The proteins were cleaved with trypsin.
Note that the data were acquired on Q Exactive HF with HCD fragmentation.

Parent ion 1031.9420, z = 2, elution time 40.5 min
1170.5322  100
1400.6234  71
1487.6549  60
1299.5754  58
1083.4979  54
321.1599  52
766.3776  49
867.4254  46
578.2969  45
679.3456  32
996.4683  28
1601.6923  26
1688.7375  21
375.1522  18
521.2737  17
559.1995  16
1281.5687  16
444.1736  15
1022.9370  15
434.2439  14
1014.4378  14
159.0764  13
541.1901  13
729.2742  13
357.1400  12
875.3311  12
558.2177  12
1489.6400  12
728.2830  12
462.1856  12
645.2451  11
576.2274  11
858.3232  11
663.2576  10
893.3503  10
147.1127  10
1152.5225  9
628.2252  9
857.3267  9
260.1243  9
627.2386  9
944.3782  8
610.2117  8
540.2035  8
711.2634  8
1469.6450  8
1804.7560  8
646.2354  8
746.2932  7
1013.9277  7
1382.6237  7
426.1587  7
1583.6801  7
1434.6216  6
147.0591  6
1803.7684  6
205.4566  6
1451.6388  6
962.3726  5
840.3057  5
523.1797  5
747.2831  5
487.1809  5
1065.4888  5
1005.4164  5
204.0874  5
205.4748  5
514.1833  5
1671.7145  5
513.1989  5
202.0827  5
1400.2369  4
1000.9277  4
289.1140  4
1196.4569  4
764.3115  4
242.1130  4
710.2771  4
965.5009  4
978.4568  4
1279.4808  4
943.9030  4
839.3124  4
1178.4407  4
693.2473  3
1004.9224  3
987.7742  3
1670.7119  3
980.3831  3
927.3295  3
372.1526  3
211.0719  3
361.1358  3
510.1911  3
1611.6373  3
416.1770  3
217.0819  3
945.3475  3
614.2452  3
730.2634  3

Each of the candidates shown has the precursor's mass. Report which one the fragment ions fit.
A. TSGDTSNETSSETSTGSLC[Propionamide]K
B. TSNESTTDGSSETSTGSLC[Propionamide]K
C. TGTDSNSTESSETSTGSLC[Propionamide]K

C
Totals of matched b and y ions: 19 for A, 14 for B and 27 for C.

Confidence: very likely, 90%
Explained peaks:
ion	m/z
y1	147.1127
b2	159.0764
int(SN)	202.0827
int(TD)	217.0819
b3-18	242.1130
b3	260.1243
int(SNS)	289.1140
y2	321.1599
b4-18	357.1400
int(GTDS)	361.1358
b4	375.1522
y3	434.2439
b5-18	444.1736
b5	462.1856
y4	521.2737
b6-18	558.2177
b6-17	559.1995
b6	576.2274
y5	578.2969
b7-18	645.2451
b7-17	646.2354
b7	663.2576
y6	679.3456
b8-18	746.2932
b8-17	747.2831
b8	764.3115
y7	766.3776
y8	867.4254
b9-18	875.3311
b9	893.3503
y18-18^2+	943.9030
b10-18	962.3726
y9-18	978.4568
b10	980.3831
y9	996.4683
prec-18^2+	1022.9370
y10-18	1065.4888
y10	1083.4979
y11-18	1152.5225
y11	1170.5322
b12-18	1178.4407
b12	1196.4569
y12-18	1281.5687
y12	1299.5754
y13-18	1382.6237
y13	1400.6234
y14-18	1469.6450
y14	1487.6549
y15-18	1583.6801
y15	1601.6923
b17-18	1611.6373
y16-18	1670.7119
y16-17	1671.7145
y16	1688.7375
y17	1803.7684